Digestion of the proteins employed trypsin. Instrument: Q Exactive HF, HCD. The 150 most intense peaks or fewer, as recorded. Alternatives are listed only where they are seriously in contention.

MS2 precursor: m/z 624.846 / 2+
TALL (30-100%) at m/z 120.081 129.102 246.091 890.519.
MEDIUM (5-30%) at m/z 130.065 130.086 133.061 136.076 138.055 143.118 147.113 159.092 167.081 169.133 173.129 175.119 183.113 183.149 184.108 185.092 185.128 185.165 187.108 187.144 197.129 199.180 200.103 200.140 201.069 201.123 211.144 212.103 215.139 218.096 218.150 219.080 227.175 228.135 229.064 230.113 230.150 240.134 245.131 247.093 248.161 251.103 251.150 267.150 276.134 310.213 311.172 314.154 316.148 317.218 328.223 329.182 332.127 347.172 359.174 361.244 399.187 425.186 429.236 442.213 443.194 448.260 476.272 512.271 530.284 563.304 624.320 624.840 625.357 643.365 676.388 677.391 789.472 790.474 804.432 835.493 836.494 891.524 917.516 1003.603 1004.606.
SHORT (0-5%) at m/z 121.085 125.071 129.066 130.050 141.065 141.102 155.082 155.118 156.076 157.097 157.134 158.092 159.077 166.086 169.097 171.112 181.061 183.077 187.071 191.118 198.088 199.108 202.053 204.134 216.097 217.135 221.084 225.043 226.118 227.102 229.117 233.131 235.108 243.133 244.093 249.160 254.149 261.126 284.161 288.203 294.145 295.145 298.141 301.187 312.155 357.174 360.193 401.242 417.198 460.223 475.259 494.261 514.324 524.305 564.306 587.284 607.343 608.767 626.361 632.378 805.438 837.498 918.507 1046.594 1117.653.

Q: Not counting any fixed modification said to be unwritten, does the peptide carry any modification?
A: Negative.

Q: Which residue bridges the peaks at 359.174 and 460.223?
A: Gap of 101.049 observed, consistent with residue mass 101.048 for threonine (T).

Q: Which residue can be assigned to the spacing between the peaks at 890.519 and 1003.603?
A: Subtraction gives 113.084, which matches the residue mass of leucine or isoleucine (L/I) (113.084).

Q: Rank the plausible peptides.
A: MNITLLSDITK, probability 99%

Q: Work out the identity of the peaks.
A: 246.091 -> b2, 890.519 -> y8, 129.102 -> y1-18, 676.388 -> y6, 248.161 -> y2, 789.472 -> y7, 563.304 -> y5, 229.064 -> b2-17, 147.113 -> y1, 891.524 -> y8 13C, 361.244 -> y3, 1003.603 -> y9, 130.086 -> y1-17, 316.148 -> internal LSD, 359.174 -> b3, 476.272 -> y4, 429.236 -> internal LLSD, 677.391 -> y6 13C, 311.172 -> internal NIT-18, 443.194 -> b4-17, 790.474 -> y7 13C, 310.213 -> internal ITL-18, 247.093 -> b2 13C, 442.213 -> b4-18, 328.223 -> internal ITL, 1004.606 -> y9 13C, 230.150 -> y2-18, 218.096 -> a2, 329.182 -> internal NIT, 564.306 -> y5 13C, 417.198 -> internal SDIT, 460.223 -> b4, 1117.653 -> y10, 298.141 -> internal LSD-18